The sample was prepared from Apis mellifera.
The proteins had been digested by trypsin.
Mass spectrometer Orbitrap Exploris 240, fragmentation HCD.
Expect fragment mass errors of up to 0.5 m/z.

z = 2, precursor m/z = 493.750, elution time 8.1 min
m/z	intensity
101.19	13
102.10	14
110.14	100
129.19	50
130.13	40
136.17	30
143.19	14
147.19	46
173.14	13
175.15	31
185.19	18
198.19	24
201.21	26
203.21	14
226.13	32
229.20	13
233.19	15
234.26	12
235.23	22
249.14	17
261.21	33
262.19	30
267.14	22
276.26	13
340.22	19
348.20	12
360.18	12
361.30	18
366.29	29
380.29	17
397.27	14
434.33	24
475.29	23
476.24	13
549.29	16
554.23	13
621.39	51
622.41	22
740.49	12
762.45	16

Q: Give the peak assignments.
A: 147.19 (y1 +K); 361.30 (y3 +VD); 621.39 (y5 +PY); 229.20 (b2 +VE); 366.29 (b3 +H); 129.19 (y1-H2O); 348.20 (b3-H2O); 201.21 (a2); 110.14 (imm. H); 136.17 (imm. Y); 622.41 (y5+i)

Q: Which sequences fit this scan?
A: VEHPYVDK (almost certain, 99%)

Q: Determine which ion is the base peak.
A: m/z 110.14: imm. H, the immonium ion of histidine.

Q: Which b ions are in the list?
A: b2 and b3.

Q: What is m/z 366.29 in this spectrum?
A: The ion b3 accounts for m/z 366.29: the first 3 residues (VEH), charge 1+.